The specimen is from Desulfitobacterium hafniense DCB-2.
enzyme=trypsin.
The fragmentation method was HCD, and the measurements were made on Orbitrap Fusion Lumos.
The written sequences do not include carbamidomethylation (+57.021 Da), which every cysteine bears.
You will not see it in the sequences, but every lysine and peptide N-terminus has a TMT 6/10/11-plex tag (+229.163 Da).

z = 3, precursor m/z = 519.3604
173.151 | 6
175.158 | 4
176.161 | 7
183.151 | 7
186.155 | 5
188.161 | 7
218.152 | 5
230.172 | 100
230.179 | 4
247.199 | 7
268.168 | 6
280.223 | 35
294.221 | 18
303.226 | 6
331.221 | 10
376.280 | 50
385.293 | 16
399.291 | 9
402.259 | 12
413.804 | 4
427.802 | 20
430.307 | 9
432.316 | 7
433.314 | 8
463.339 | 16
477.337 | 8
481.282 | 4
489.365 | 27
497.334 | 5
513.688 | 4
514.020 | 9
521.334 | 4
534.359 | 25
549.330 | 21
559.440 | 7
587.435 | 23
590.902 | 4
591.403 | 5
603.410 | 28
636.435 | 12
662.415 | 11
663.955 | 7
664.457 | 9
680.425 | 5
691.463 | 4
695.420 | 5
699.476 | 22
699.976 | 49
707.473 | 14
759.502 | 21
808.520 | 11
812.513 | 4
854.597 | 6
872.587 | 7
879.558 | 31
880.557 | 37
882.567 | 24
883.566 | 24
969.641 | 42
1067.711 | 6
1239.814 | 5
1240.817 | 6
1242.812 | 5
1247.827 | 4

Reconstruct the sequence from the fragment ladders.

The neutral mass is 1555.059 Da for the 3+ precursor at m/z 519.3604.

Start at 19.018 (water plus a proton) and follow the y series from the C-terminus:
y1 376.280: +357.262 = K(+229.16)
y2 489.365: +113.085 = L/I
y3 603.410: +114.045 = N
y(n) 759.502: +156.092 = a gap that could be R, or G + V
y(n) 872.587: +113.085 = L/I
y(n) 969.641: +97.054 = P
Remaining mass between the last y ion and MH+: 586.43 = K(+229.16) with the terminal +229.16

b series, read from the N-terminus, starting from a proton (1.007):
b1 587.435: +586.428 = K(+229.16) with the terminal +229.16
b(n) 854.597: +267.162 = a gap of unknown composition
b(n) 1067.711: +213.114 = a gap that could be G + R, or N + V
Going from the last b ion to the whole peptide (MH+ minus water): 470.35 = a gap that could be K(+229.16) + L/I

Given the precursor mass, the b ion at 854.597 and the y ion at 759.502 break bonds that are 57.03 apart: G
Given the precursor mass, the b ion at 854.597 and the y ion at 603.410 break bonds that are 99.07 apart: V

The matched peptide is KPLGVNIK, calculated mass 1555.043 Da. Caveat: nothing in these steps tells L from I.

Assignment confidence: 99%
Peak identities:
y_1	376.28
y_2	489.37
y_3	603.41
y_5	759.50
y_6	872.59
y_7	969.64
b_1	587.44
b_1++	294.22
b_3++	399.29
b_4	854.60
b_4++	427.80
b_5++	477.34
b_6	1067.71
b_6++	534.36
b_7++	590.90
a_1	559.44
parent-NH3+++	513.69
internal PLG	268.17
internal PLGVN	481.28
whole tag	230.17
b_7++ M+1	591.40